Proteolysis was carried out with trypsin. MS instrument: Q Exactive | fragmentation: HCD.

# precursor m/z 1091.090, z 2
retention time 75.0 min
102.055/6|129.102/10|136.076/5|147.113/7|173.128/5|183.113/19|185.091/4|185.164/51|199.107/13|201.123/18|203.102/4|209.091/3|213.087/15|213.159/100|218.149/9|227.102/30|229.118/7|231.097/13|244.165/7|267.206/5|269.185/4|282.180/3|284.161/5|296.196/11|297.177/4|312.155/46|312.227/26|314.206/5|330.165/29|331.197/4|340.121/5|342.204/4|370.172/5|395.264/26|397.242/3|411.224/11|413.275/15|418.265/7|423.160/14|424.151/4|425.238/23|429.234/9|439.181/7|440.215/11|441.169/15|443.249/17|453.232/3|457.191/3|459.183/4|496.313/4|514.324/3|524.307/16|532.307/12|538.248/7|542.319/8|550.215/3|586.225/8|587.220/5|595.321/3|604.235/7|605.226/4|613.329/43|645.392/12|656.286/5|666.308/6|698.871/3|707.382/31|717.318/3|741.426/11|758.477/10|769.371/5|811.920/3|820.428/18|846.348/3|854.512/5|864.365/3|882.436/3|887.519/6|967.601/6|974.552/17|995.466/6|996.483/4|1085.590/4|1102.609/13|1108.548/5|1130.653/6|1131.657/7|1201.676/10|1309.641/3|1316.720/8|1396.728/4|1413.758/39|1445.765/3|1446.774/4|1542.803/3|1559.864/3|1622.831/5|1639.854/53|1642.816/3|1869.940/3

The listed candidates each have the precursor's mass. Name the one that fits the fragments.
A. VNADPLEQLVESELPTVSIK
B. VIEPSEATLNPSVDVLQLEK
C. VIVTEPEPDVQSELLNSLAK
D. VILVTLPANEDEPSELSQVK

Select C (VIVTEPEPDVQSELLNSLAK). Matched b and y ions by option: 3 for A, 3 for B, 20 for C and 2 for D.

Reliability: very strong
Identified fragments:
y1+	147.11
y2+	218.15
y4+	418.27
y5+	532.31
y6+	645.39
y7+	758.48
y8+	887.52
y9+	974.55
y10+	1102.61
y11+	1201.68
y13+	1413.76
y13++	707.38
y14+	1542.80
y15+	1639.85
y15++	820.43
y17+	1869.94
b2+	213.16
b3+	312.23
b4+	413.28
b5+	542.32
y1-H2O+	129.10
y2-NH3+	201.12
y3-NH3+	314.21
y10-NH3+	1085.59
y13-NH3+	1396.73
y13-NH3++	698.87
y15-NH3+	1622.83
y15-NH3++	811.92
b4-H2O+	395.26
b5-H2O+	524.31
a2+	185.16
a5+	514.32
internal-PD-CO	185.09
internal-EP-CO	199.11
internal-TE-CO	203.10
internal-EP-H2O	209.09
internal-PD	213.09
internal-EP	227.10
internal-TE	231.10
internal-PDV	312.16
internal-VTE	330.17
internal-PEPD	439.18
internal-PDVQ	440.22
internal-IVTE	443.25
internal-TEPE	457.19
internal-PEPDV	538.25
internal-PDVQSE	656.29
internal-PEPDVQ	666.31
immonium E	102.06